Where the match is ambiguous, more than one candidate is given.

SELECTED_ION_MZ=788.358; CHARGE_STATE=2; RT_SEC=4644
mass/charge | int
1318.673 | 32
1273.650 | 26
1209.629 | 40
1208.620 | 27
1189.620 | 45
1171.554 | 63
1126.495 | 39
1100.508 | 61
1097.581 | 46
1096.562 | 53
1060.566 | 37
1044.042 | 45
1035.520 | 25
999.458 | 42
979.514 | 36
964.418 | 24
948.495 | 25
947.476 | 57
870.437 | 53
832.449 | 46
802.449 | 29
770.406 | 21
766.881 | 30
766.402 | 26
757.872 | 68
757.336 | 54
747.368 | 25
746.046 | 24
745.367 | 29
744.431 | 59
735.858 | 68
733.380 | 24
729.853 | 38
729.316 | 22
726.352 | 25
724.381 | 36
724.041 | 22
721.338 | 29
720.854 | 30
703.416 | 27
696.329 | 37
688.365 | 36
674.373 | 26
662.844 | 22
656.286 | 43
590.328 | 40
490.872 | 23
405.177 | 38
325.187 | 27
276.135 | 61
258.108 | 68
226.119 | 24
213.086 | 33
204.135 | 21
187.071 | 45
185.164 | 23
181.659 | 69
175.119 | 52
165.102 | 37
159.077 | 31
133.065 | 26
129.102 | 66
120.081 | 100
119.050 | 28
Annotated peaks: 175.119: y1, 656.286: y5, 757.336: y6, 999.458: y8, 1100.508: y9, 1171.554: y10, 187.071: b2, 258.108: b3, 405.177: b4, 159.077: a2, 120.081: immonium F
Call: DAAFATELTYGTC(+57.02)R
Estimated probability: 0.99
Competing matches: none in contention
Theoretical neutral mass: 1574.7035 Da; Backbone bonds with an ion: 8 of 13; Protein match: Putative methyltransferase Rv1407 (Rv1407, P9WGX3); Residues the ladder does not order: D1-A2, E7-L8, Y10-C13

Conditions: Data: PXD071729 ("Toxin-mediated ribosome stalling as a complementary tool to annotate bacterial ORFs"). The sample under study is from Mycobacterium tuberculosis H37Rv. Digestion enzyme: trypsin. Run on Orbitrap Eclipse.